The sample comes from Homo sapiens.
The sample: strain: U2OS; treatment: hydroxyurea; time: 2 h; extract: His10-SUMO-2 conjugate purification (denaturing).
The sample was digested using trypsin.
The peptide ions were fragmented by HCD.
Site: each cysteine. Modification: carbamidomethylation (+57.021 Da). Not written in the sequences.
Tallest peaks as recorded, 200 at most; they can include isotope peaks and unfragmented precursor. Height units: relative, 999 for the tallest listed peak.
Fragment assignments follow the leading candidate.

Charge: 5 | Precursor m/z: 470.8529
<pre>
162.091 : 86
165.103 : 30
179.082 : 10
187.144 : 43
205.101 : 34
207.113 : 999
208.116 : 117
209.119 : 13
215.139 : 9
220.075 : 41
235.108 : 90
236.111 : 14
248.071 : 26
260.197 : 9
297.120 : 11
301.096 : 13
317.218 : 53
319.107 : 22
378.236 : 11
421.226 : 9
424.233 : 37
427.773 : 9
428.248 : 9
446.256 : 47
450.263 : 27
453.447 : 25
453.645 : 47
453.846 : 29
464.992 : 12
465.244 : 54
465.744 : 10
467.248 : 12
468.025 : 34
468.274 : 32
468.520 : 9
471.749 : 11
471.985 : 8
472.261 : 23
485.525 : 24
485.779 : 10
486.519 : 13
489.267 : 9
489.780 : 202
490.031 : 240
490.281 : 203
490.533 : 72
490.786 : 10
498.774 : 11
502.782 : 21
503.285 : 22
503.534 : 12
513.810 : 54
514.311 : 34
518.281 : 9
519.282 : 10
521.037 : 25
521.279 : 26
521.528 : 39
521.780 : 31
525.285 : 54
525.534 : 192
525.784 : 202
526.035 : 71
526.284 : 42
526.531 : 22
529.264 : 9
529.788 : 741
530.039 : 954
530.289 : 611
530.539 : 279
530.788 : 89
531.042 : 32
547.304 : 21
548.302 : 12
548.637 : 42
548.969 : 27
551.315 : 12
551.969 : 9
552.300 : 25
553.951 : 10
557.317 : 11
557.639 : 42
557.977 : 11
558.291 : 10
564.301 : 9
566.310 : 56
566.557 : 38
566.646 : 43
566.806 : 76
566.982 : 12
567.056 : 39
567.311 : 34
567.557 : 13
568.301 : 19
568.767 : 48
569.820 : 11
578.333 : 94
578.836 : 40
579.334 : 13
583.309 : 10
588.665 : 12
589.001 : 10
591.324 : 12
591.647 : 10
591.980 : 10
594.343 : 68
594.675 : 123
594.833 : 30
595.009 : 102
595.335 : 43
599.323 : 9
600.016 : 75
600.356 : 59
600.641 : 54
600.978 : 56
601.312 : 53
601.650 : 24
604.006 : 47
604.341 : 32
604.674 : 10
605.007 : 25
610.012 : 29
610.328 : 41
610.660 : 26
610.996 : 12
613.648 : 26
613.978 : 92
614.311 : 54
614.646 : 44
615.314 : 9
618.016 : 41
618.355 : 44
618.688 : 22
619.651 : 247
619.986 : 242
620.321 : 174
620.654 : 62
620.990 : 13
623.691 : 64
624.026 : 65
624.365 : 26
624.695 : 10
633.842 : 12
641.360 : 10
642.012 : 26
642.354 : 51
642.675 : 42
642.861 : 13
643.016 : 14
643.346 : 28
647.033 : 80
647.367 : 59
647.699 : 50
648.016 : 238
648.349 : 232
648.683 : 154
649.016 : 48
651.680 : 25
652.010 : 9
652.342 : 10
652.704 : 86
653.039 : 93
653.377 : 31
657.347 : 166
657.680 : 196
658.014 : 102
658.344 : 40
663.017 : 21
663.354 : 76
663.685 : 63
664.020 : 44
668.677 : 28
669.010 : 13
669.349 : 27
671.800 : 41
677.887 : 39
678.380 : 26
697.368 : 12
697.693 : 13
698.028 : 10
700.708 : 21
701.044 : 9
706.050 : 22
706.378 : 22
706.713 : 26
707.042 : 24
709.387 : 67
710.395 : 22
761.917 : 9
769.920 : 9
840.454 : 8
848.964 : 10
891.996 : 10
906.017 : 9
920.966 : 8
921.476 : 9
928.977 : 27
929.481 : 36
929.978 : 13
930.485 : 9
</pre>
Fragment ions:
207.113 → a2
208.116 → a2 isotope
209.119 → a2 2nd isotope
235.108 → b2
236.111 → b2 isotope
260.197 → y2
317.218 → y3
428.248 → y4-H2O
446.256 → y4
453.447 → y19^5+
453.645 → y19^5+ isotope
453.846 → y19^5+ 2nd isotope
467.248 → parent-H2O^5+
551.969 → b14^3+
594.833 → y10^2+
595.335 → y10^2+ isotope
600.016 → y15^3+
623.691 → y16^3+
624.026 → y16^3+ isotope
624.365 → y16^3+ 2nd isotope
624.695 → y16^3+ 3rd isotope
652.704 → y17^3+
653.039 → y17^3+ isotope
653.377 → y17^3+ 2nd isotope
697.368 → y6
697.693 → b18^3+
698.028 → b18^3+ isotope
706.050 → y18^3+
706.378 → y18^3+ isotope
706.713 → y18^3+ 2nd isotope
707.042 → y18^3+ 3rd isotope
Rank 1: SFCSAPSLRRHVRVNHEGIK
Confidence: very likely, 90%
Modifications: only the fixed ones
Chemical formula: C100H164N36O28S
Theoretical neutral mass: 2349.2237 Da
Error: +1.9 ppm
Explained intensity: 18%
Cleavages seen: 10 of 19
Measured neutral mass: 2349.228 Da